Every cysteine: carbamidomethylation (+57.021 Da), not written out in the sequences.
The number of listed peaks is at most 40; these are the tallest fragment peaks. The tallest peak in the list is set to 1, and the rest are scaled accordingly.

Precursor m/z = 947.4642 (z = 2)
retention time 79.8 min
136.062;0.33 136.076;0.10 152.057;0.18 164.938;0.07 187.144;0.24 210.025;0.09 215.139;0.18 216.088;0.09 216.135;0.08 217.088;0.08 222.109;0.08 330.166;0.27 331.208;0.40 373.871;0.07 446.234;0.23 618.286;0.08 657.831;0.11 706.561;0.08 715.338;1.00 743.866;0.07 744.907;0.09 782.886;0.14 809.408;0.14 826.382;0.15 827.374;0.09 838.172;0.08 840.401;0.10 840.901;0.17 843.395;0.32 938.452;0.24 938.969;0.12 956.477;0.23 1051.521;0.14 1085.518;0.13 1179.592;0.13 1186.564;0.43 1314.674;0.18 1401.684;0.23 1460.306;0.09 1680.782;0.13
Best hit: TIDYSKTEIQPGDDVGR, 99%
PTMs: none | Formula: C80H128N22O31 | Intensity explained: 77% | Bonds covered: 12 of 16 | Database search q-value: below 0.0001 | Protein's organism: Staphylococcus aureus | Measured neutral mass: 1892.914 Da | Residues the ladder does not order: T1-I2, G12-D13, V15-R17
Marked peaks:
mz,ion
136.076,Y immonium
187.144,a2
215.139,b2
216.135,internal-SK
330.166,b3
331.208,y3
446.234,y4
618.286,y6
657.831,y12^2
715.338,y7
782.886,y14^2
809.408,b7
826.382,y8-NH3
840.401,y15^2
840.901,y15^2+i
843.395,y8
938.452,b8
938.969,precursor-NH3^2
956.477,y9
1051.521,b9
1085.518,y10
1179.592,b10
1186.564,y11
1314.674,y12
1401.684,y13

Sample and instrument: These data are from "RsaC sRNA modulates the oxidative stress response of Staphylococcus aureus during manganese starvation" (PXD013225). Source species: Staphylococcus aureus. Sample conditions: material: cytoplasmic proteins; method: label-free nanoLC-MS/MS. Protein digestion was performed with trypsin.